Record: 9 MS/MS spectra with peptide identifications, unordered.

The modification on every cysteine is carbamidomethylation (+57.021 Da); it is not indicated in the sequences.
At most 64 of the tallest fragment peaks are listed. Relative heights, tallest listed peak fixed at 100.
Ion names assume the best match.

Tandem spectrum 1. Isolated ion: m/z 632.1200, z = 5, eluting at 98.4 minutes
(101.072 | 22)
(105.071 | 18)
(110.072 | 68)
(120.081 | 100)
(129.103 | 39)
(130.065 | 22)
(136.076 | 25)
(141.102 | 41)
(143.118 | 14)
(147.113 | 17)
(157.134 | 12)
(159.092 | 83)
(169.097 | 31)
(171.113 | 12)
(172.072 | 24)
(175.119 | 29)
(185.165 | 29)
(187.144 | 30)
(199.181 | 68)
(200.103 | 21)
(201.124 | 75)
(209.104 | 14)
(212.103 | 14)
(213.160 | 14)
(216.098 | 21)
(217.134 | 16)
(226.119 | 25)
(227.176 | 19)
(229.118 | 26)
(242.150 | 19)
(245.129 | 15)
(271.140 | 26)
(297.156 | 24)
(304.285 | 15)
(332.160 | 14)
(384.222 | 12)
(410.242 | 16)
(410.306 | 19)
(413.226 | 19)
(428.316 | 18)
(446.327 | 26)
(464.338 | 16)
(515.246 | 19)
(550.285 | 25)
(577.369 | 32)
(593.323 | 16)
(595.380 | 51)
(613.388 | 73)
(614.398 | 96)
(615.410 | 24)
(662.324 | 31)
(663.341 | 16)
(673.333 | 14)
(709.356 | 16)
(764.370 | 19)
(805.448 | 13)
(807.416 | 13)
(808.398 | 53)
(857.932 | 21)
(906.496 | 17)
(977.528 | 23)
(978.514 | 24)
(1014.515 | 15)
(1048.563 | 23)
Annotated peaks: 101.072 [Imm-Q], 110.072 [Imm-H], 120.081 [Imm-F], 159.092 [Imm-W], 175.119 [y1+], 200.103 [internal AGA], 201.124 [a2+], 226.119 [internal PAG], 229.118 [b2+], 242.150 [internal GAL], 271.140 [internal AQA], 297.156 [internal QAP], 332.160 [internal PFS], 410.242 [internal PAGAL], 413.226 [y3+], 515.246 [b5+], 550.285 [y4+], 673.333 [y12++], 764.370 [y14-NH3++], 805.448 [y7+], 808.398 [y15++], 857.932 [y16++], 906.496 [y8+], 977.528 [y9+], 978.514 [y19++], 1048.563 [y10+]
Match: DLSQAPFSWPAGALVAQACHAATAALHTHR via the M+1 peak (high)
Bond coverage: 13 of 29
Order not fixed by the main ion series: D1-L2, S3-A5, P6-A11, G12-L14, A16-A18, C19-H20, A24-L26, T28-H29

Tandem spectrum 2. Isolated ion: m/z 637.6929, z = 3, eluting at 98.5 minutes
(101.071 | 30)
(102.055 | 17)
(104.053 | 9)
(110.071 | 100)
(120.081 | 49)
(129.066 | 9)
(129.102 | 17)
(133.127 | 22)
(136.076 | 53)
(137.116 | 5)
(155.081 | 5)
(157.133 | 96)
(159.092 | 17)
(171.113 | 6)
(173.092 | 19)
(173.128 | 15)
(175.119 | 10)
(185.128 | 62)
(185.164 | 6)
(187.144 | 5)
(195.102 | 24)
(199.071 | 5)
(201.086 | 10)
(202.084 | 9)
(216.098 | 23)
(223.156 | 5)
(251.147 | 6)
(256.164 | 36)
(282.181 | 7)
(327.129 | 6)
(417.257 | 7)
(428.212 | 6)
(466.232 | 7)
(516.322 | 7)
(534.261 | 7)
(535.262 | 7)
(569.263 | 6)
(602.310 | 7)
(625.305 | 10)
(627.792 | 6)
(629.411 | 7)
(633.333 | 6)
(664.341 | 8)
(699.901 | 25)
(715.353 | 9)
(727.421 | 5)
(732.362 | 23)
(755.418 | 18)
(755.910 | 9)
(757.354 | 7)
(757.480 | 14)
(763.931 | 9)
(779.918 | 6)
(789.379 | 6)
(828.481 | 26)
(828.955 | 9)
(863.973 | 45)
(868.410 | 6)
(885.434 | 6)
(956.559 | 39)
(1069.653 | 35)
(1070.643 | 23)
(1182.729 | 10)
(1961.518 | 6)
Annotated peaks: 101.071 [Imm-Q], 102.055 [Imm-E], 129.102 [y1-H2O+], 157.133 [a2+], 185.128 [b2+], 256.164 [b3+], 417.257 [y3+], 516.322 [y4+], 629.411 [y5+], 699.901 [y12++], 755.418 [y13-NH3++], 757.480 [y6+], 763.931 [y13++], 863.973 [y15++], 956.559 [y8+], 1069.653 [y9+], 1182.729 [y10+]
Match: ALAEQSEIIQAQLVNRK (very high)
Bond coverage: 11 of 16
Order not fixed by the main ion series: A1-L2, S6-E7, Q10-A11, N15-K17

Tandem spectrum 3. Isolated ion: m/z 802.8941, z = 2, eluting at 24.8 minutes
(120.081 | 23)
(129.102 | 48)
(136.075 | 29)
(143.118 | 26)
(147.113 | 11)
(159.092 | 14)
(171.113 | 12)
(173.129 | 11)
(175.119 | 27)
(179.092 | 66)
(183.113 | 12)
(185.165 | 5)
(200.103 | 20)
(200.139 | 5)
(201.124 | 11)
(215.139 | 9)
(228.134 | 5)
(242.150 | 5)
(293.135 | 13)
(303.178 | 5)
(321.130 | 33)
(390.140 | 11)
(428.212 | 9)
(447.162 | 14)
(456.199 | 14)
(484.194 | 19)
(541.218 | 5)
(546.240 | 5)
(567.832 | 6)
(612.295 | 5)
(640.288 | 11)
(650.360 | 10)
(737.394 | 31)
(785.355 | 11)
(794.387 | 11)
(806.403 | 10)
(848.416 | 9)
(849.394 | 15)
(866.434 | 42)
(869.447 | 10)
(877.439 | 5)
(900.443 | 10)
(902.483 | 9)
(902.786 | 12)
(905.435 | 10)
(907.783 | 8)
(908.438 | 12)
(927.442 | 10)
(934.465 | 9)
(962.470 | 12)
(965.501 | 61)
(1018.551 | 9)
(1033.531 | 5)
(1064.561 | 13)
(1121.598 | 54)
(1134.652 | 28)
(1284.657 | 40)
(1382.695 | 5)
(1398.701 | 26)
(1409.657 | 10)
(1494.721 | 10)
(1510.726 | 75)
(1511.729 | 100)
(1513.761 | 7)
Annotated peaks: 120.081 [Imm-F], 136.075 [Imm-Y], 175.119 [y1+], 303.178 [y2+], 650.360 [y5+], 737.394 [y6+], 848.416 [y7-H2O+], 866.434 [y7+], 965.501 [y8+], 1121.598 [y10+], 1284.657 [y11+], 1398.701 [y12+]
Match: [Carbamyl]-YNYGVVESFTVQR (high)
Bond coverage: 9 of 12
Order not fixed by the main ion series: G4-V5, F9-V11

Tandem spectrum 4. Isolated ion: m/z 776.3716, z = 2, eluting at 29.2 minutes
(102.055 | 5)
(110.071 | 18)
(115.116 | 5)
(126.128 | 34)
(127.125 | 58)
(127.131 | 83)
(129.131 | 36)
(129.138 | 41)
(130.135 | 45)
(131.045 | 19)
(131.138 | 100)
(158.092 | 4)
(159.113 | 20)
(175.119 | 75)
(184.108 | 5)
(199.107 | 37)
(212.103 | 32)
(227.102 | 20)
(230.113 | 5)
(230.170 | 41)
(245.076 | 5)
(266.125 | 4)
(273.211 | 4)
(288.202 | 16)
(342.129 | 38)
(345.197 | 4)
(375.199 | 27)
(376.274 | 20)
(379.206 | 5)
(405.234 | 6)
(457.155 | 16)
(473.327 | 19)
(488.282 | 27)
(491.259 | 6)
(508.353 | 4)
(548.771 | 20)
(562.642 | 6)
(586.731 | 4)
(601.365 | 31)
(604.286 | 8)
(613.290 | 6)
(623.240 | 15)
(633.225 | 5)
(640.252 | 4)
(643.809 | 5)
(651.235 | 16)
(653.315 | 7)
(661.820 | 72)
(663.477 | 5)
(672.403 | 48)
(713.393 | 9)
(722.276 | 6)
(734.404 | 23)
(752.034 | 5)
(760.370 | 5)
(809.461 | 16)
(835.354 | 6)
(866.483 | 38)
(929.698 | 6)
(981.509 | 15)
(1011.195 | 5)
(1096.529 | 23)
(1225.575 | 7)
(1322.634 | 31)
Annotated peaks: 102.055 [Imm-E], 110.071 [Imm-H], 131.045 [b1+], 158.092 [y1-NH3+], 175.119 [y1+], 199.107 [internal PE-CO], 212.103 [b2-H2O+], 227.102 [internal PE], 230.113 [b2+], 245.076 [internal ED], 266.125 [internal GHA], 342.129 [internal PED], 375.199 [y3+], 379.206 [internal GHAL], 405.234 [y7++], 457.155 [internal PEDD], 488.282 [y4+], 491.259 [y9++], 548.771 [y10++], 601.365 [y5+], 604.286 [y11-H2O++], 613.290 [y11++], 651.235 [internal PEDDGH], 661.820 [y12++], 672.403 [y6+], 809.461 [y7+], 866.483 [y8+], 981.509 [y9+], 1096.529 [y10+], 1225.575 [y11+], 1322.634 [y12+]
Match: [Carbamyl]-SVPEDDGHALLAER (very high)
Bond coverage: 12 of 13
Order not fixed by the main ion series: A12-E13

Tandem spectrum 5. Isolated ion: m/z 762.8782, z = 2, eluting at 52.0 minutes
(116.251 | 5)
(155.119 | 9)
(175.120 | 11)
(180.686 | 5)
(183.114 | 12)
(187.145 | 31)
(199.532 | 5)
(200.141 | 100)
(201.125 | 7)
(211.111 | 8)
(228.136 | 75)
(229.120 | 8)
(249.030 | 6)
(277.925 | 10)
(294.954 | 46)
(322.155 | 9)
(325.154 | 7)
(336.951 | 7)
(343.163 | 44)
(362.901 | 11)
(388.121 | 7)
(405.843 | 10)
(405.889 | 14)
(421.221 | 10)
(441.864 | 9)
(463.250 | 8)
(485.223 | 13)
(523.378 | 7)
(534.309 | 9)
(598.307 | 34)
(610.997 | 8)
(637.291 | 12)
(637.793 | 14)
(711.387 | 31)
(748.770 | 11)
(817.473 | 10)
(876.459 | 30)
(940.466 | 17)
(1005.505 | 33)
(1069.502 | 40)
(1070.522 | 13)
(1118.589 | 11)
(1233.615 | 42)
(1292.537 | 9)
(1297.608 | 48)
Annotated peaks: 175.120 [y1+], 200.141 [a2+], 201.125 [internal LD-CO], 211.111 [b2-NH3+], 228.136 [b2+], 229.120 [internal LD], 322.155 [y2+], 325.154 [b3-H2O+], 343.163 [b3+], 421.221 [y3-CH4SO+], 485.223 [y3+], 534.309 [y4-CH4SO+], 598.307 [y4+], 711.387 [y5+], 876.459 [y7-CH4SO+], 940.466 [y7+], 1005.505 [y8-CH4SO+], 1069.502 [y8+], 1118.589 [y9-CH4SO+], 1233.615 [y10-CH4SO+], 1297.608 [y10+]
Match: NLDLENDILYM[Oxidation]R (very high)
Bond coverage: 9 of 11
Order not fixed by the main ion series: N1-L2, N6-D7

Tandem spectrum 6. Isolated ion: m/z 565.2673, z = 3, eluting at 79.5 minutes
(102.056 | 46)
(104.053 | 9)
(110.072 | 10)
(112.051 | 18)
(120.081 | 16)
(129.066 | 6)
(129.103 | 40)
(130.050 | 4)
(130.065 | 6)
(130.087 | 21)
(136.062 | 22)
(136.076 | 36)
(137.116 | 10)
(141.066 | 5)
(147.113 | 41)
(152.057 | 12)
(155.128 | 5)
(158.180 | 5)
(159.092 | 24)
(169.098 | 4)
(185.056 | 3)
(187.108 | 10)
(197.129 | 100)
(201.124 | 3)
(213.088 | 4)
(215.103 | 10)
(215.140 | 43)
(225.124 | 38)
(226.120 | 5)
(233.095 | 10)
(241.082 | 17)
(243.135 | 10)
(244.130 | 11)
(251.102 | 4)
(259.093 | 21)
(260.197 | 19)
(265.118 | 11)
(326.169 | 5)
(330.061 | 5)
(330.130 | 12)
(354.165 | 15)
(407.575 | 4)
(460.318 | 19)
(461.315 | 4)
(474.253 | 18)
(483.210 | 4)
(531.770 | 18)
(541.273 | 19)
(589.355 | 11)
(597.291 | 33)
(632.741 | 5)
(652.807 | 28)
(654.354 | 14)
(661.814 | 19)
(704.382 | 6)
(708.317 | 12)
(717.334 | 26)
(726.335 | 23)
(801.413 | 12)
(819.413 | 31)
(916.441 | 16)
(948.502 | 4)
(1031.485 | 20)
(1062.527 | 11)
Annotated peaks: 102.056 [a1+], 104.053 [Imm-M], 129.103 [y1-H2O+], 130.087 [y1-NH3+], 147.113 [y1+], 201.124 [internal SL], 215.140 [a2+], 225.124 [b2-H2O+], 241.082 [internal Q[Deamidated]E-H2O], 243.135 [b2+], 244.130 [internal DK], 259.093 [internal Q[Deamidated]E], 260.197 [y2+], 354.165 [b3-H2O+], 460.318 [y4+], 474.253 [y8++], 483.210 [b4-H2O+], 531.770 [y9++], 589.355 [y5+], 597.291 [y10++], 652.807 [y11-H2O++], 661.814 [y11++], 704.382 [y6+], 717.334 [y12-H2O++], 726.335 [y12++], 819.413 [y7+], 1062.527 [y9+]
Match: ELQ[Deamidated]EMDKDDESLIK (very high)
Bond coverage: 11 of 13
Order not fixed by the main ion series: E1-L2, S11-L12

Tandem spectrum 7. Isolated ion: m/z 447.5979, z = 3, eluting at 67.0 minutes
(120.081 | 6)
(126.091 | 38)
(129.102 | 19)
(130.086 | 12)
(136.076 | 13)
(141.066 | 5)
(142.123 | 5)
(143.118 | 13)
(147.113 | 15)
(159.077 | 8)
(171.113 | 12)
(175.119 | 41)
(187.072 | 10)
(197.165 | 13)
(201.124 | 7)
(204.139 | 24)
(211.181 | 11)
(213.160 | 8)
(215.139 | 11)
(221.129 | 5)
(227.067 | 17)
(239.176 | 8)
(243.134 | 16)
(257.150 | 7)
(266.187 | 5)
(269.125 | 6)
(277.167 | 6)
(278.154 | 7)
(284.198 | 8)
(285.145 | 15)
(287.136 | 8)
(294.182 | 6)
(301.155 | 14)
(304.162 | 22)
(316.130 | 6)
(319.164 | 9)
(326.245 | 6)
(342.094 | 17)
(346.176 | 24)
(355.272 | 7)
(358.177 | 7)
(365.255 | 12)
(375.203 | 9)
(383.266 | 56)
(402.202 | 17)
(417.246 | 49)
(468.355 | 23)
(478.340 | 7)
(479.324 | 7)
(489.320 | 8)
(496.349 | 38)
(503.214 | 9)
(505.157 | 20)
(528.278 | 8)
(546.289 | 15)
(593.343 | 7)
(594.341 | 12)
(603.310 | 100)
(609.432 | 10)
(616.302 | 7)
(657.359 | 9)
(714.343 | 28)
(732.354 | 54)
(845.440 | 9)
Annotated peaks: 143.118 [a1+], 159.077 [internal EG-CO], 171.113 [b1+], 175.119 [y1+], 187.072 [internal EG], 213.160 [internal LV], 215.139 [internal LE-CO], 243.134 [internal LE], 266.187 [b2-H2O+], 284.198 [b2+], 287.136 [y2-NH3+], 304.162 [y2+], 326.245 [internal LVI], 355.272 [a3+], 365.255 [b3-H2O+], 383.266 [b3+], 417.246 [y3+], 468.355 [a4+], 478.340 [b4-H2O+], 479.324 [b4-NH3+], 496.349 [b4+], 528.278 [y4-H2O+], 546.289 [y4+], 603.310 [y5+], 609.432 [b5+], 714.343 [y6-H2O+], 732.354 [y6+], 845.440 [y7+]
Match: [Acetyl]-KLVILEGELER (very high)
Bond coverage: 10 of 10
Order not fixed by the main ion series: none

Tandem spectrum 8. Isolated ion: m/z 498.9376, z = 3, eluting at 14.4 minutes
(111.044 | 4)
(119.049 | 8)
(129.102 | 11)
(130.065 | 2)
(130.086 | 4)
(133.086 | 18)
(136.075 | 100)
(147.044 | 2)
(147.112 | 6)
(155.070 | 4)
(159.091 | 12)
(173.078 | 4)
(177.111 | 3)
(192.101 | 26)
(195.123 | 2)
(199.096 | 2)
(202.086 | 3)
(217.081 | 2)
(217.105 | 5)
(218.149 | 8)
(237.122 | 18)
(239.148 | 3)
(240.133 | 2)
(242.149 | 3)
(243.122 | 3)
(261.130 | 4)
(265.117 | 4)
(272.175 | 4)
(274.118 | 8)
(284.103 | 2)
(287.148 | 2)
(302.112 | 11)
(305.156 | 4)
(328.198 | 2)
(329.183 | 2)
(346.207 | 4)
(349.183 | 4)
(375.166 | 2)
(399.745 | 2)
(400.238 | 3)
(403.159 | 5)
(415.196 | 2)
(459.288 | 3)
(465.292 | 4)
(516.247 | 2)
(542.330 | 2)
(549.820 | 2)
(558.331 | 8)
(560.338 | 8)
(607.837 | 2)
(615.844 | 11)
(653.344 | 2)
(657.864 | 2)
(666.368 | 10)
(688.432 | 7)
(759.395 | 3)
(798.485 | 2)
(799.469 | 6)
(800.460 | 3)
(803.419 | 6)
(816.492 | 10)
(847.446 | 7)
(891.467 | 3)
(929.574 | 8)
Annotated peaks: 129.102 [y1-H2O+], 130.086 [y1-NH3+], 136.075 [Imm-Y], 147.112 [y1+], 159.091 [Imm-W], 217.081 [internal TN[Deamidated]], 218.149 [y2+], 237.122 [a2+], 242.149 [internal IQ], 265.117 [b2+], 274.118 [internal N[Deamidated]W-CO], 302.112 [internal N[Deamidated]W], 328.198 [y3-H2O+], 329.183 [y3-NH3+], 346.207 [y3+], 399.745 [y7-H2O++], 400.238 [y7-NH3++], 403.159 [internal TN[Deamidated]W], 415.196 [internal N[Deamidated]WI], 459.288 [y4+], 465.292 [y8++], 516.247 [internal TN[Deamidated]WI], 542.330 [y5-H2O+], 549.820 [y9-NH3++], 558.331 [y9++], 560.338 [y5+], 615.844 [y10++], 666.368 [y11++], 688.432 [y6+], 798.485 [y7-H2O+], 799.469 [y7-NH3+], 816.492 [y7+], 929.574 [y8+]
Match: YTN[Deamidated]WIQKTIQAK (very high)
Bond coverage: 11 of 11
Order not fixed by the main ion series: none

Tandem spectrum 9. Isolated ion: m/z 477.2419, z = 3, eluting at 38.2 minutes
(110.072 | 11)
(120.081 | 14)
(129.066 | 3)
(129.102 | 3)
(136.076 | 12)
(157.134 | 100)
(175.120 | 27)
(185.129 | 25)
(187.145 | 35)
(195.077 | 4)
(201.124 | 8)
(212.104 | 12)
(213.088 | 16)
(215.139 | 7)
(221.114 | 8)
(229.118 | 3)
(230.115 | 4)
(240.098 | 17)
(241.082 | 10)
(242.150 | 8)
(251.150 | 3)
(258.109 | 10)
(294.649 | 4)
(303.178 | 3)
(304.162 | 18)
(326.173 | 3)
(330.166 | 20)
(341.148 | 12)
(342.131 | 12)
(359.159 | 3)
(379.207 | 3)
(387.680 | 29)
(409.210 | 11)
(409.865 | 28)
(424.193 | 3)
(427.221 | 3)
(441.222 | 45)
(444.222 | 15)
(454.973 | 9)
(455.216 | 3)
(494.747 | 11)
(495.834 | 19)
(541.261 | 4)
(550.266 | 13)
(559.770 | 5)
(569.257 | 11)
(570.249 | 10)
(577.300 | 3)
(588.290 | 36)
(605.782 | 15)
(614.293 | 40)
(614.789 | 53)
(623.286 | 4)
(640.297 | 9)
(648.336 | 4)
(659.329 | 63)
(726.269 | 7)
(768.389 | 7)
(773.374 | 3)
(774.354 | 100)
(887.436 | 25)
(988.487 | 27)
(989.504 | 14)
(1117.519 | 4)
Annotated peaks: 110.072 [Imm-H], 120.081 [Imm-F], 157.134 [a2+], 175.120 [y1+], 185.129 [b2+], 187.145 [internal TI-CO], 201.124 [internal ID-CO], 215.139 [internal TI], 221.114 [y3++], 229.118 [internal ID], 230.115 [internal QE-CO], 240.098 [internal QE-H2O], 242.150 [internal LQ], 258.109 [internal QE], 294.649 [y4++], 304.162 [y2+], 330.166 [y5++], 341.148 [internal QET-H2O], 359.159 [internal QET], 387.680 [y6++], 424.193 [y3-NH3+], 441.222 [y3+], 444.222 [y7++], 494.747 [y8++], 550.266 [y9-H2O++], 588.290 [y4+], 614.293 [y10-H2O++], 614.789 [y10-NH3++], 659.329 [y5+], 774.354 [y6+], 887.436 [y7+], 988.487 [y8+], 989.504 [b9+], 1117.519 [y9+]
Match: ALQETIDAFHQ[Deamidated]R (very high)
Bond coverage: 10 of 11
Order not fixed by the main ion series: A1-L2

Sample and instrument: The biological material was derived from Homo sapiens. Cleaved with trypsin. The peptide ions were fragmented by HCD.